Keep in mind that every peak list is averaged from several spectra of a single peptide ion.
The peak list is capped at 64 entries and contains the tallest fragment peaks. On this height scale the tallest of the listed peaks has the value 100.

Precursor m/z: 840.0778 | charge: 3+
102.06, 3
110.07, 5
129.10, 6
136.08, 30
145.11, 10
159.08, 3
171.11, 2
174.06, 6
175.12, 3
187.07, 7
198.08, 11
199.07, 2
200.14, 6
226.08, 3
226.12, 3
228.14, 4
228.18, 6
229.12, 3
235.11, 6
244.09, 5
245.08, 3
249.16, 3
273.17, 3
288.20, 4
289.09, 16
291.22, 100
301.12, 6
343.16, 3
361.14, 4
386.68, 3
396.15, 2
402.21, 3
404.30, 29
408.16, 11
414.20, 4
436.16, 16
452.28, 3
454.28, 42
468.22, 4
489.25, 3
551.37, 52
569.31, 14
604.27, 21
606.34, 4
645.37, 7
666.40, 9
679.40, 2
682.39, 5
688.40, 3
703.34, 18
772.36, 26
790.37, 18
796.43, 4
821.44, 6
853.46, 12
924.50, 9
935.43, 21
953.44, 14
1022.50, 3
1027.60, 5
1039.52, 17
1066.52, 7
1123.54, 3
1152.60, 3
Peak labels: y(1) at 291.22 | y(2) at 454.28 | y(3) at 569.31 | y(4) at 682.39 | y(5) at 796.43 | y(6) at 853.46 | y(7) at 924.50 | y(8) at 1039.52 | y(9) at 1152.60 | b(1) at 273.17 | b(2) at 402.21 | b(3) at 489.25 | b(4) at 604.27 | b(5) at 703.34 | b(6) at 790.37 | b(7) at 953.44 | b(8) at 1066.52 | b(9) at 1123.54 | y(8)-NH3 at 1022.50 | b(6)-H2O at 772.36 | b(7)-H2O at 935.43 | GE-CO internal at 159.08 | IG internal at 171.11 | GE internal at 187.07 | NI-CO internal at 200.14 | EN-H2O internal at 226.08 | NI internal at 228.14 | ID internal at 229.12 | EN internal at 244.09 | GEN internal at 301.12 | NID internal at 343.16 | IGEN internal at 414.20 | imm E at 102.06 | imm Y at 136.08 | cleaved tag at 145.11
Possible peptides: {"[iTRAQ4plex]-QESDVSYIGENIDAGNIDYK[iTRAQ4plex]": 0.99}
PTMs: an iTRAQ 4-plex tag on the N-terminus and an iTRAQ 4-plex tag on K20
Formula: C103[13C]6H168N26[15N]2O40
Calculated monoisotopic mass: 2517.2115 Da

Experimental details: Species: Plasmodium falciparum. The spectra were recorded with HCD fragmentation.